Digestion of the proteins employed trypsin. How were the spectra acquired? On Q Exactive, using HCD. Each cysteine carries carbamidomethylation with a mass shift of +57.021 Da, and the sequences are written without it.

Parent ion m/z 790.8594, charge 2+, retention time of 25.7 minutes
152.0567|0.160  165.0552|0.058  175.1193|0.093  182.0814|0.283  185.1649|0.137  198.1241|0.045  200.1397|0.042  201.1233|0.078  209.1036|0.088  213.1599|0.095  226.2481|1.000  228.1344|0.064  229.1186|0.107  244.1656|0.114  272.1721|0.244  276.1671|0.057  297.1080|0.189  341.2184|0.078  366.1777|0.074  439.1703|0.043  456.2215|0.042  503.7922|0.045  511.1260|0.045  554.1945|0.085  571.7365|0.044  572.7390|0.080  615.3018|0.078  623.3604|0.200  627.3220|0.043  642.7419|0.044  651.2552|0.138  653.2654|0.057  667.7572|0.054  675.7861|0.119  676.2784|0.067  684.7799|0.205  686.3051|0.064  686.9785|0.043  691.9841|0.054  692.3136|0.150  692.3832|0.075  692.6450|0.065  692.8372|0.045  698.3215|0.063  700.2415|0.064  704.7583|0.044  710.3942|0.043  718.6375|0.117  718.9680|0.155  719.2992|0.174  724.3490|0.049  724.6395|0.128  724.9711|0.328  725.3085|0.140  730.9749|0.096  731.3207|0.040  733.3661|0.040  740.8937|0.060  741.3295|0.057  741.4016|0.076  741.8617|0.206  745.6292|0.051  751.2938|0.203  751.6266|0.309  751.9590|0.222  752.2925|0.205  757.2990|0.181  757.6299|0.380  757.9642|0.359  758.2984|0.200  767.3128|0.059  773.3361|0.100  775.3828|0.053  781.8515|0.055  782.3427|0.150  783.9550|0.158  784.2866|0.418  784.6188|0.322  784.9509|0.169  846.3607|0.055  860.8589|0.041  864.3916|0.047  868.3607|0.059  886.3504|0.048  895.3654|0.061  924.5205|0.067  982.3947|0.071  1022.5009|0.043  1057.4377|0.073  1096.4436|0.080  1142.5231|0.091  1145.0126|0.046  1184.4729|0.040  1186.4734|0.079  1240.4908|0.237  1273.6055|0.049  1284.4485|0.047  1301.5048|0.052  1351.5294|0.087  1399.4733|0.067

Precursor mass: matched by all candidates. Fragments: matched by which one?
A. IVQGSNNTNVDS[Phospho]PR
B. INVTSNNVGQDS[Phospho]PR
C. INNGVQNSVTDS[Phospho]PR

Chosen: A (IVQGSNNTNVDS[Phospho]PR).

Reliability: 99%
Annotated peaks:
175.1193 → y1
272.1721 → y2
439.1703 → y3
554.1945 → y4
653.2654 → y5
767.3128 → y6
868.3607 → y7
982.3947 → y8
1096.4436 → y9
1240.4908 → y11
684.7799 → y12^2
213.1599 → b2
341.2184 → b3
456.2215 → y4-H3PO4
1351.5294 → y12-NH3
725.3085 → y13-H2O^2
185.1649 → a2
741.8617 → prec-H3PO4^2
781.8515 → prec-H2O^2
782.3427 → prec-NH3^2